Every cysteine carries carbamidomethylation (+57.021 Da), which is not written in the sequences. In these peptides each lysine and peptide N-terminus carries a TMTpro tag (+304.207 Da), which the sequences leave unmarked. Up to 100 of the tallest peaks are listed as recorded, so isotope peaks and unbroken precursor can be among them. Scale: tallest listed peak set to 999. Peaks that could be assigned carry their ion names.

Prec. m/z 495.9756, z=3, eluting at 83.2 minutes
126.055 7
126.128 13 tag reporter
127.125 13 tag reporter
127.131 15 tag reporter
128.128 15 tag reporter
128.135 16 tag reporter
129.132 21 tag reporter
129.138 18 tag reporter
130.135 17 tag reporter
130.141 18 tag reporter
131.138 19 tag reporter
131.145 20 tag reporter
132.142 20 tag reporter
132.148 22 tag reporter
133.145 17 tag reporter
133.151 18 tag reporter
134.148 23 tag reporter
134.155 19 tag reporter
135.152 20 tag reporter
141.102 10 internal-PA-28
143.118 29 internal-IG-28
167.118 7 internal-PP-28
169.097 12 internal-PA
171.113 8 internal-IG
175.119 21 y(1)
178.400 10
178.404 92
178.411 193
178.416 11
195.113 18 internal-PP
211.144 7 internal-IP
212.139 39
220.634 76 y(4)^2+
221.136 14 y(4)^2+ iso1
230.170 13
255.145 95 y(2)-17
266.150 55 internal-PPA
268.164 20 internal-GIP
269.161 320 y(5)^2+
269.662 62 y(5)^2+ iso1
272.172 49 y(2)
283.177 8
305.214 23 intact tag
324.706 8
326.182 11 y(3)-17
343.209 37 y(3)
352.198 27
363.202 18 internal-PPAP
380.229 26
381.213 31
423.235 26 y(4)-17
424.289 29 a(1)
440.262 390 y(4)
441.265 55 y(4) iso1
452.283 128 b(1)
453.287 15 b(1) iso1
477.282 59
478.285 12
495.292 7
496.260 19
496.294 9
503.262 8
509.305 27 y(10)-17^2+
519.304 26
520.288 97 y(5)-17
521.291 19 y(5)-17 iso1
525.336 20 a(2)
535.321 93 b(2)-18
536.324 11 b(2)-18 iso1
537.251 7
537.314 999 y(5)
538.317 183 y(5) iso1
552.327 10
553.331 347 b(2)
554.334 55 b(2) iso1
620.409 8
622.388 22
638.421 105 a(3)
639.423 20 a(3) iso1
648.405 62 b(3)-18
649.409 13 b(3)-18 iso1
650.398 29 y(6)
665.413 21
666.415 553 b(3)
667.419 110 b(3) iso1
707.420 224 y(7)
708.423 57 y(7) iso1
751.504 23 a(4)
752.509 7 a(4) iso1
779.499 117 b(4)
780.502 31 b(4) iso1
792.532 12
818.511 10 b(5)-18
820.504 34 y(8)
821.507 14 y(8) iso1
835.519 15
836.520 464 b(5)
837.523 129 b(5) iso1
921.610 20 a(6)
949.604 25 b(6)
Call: FTLIGIPPAPR 0.99
Molecular formula: C65[13C]7H117N15[15N]2O16
Calculated mass: 1484.9040 Da
Matched intensity: 89%
Cleavages seen: 10 of 10
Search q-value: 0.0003
From protein: Stress-70 protein, mitochondrial (HSPA9, P38646)
Location: 503-513
Neutral mass: 1484.905 Da

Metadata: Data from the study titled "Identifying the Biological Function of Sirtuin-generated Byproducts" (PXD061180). The specimen is from Homo sapiens. The enzyme used for digestion was trypsin. The instrument was Orbitrap Fusion Lumos, and the fragmentation method was HCD.